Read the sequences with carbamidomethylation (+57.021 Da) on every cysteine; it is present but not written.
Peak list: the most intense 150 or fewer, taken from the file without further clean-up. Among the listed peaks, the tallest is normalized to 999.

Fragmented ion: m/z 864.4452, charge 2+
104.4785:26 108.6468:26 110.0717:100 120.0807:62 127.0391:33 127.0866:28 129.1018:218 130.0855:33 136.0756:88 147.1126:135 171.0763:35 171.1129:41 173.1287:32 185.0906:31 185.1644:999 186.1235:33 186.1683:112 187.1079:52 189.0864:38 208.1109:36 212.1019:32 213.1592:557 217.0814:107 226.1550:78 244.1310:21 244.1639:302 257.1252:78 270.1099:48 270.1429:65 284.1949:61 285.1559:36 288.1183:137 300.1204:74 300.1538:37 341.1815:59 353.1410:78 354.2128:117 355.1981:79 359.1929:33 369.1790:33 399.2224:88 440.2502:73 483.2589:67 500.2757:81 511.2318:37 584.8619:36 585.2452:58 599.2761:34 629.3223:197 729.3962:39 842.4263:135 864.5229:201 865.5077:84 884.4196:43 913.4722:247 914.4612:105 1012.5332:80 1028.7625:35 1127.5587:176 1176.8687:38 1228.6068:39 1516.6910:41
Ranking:
- VIADTTDVANVEQQPK | 99%
Modified residues: none
Elemental formula: C73H122N20O28
Calculated mass: 1726.8737 Da
Matched intensity: 71%
Observed mass: 1726.876 Da
Order taken from the database: V1-I2, N10-V11
Matched peaks: y1-18 = 129.10; y1-17 = 130.09; y1 = 147.11; internal-VA = 171.11; a2 = 185.16; a2+i = 186.17; internal-DT-28 = 189.09; b2 = 213.16; internal-DT = 217.08; y2-18 = 226.16; y2 = 244.16; internal-QQ = 257.13; internal-ADT-18 = 270.11; b3 = 284.19; internal-VAN = 285.16; internal-ADT = 288.12; internal-IAD = 300.15; y3-18 = 354.21; y3-17 = 355.20; b4 = 399.22; y4-17 = 483.26; b5 = 500.28; y5 = 629.32; y7 = 842.43; y8 = 913.47; y9 = 1012.53; y10 = 1127.56; b12 = 1228.61

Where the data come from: The proteins had been digested by trypsin. Instrument: Q Exactive. Fragment peaks have been charge-reduced to 1+ wherever their charge could be determined.